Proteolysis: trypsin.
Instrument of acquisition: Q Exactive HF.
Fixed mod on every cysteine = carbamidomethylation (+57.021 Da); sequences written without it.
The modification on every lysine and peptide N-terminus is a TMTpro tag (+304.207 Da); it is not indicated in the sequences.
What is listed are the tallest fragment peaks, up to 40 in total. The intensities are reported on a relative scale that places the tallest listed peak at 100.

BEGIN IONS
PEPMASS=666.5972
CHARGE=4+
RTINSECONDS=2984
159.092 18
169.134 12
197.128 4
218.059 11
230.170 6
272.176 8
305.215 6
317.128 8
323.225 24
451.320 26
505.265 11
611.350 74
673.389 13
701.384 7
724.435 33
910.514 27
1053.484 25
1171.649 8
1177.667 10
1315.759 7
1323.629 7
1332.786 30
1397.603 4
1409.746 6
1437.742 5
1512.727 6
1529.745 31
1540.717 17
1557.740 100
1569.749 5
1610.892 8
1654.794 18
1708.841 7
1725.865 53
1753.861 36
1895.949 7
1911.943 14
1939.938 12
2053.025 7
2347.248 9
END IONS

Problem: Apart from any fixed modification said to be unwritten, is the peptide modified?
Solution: Yes. The peptide carries the following: deamidation on N7.

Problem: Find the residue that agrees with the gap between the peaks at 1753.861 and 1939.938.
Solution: Difference 186.077, in line with tryptophan (W) (residue mass 186.079).

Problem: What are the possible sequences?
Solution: CGVETSN(+0.98)NRPHPVWLCK
How sure: strong

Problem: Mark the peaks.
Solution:
451.320 → y1
611.350 → y2
724.435 → y3
910.514 → y4
1610.892 → y10
1053.484 → b7
1323.629 → b9
1557.740 → b11
1654.794 → b12
1753.861 → b13
1939.938 → b14
2053.025 → b15
1540.717 → b11-NH3
1529.745 → a11
1725.865 → a13
1911.943 → a14
169.134 → internal-PV-CO
197.128 → internal-PV
505.265 → internal-NRPH
159.092 → W immonium
305.215 → whole tag

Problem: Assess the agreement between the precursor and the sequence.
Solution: Error in ppm: -0.3 (calculated m/z 666.5974).

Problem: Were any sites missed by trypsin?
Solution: Missed cleavages: none.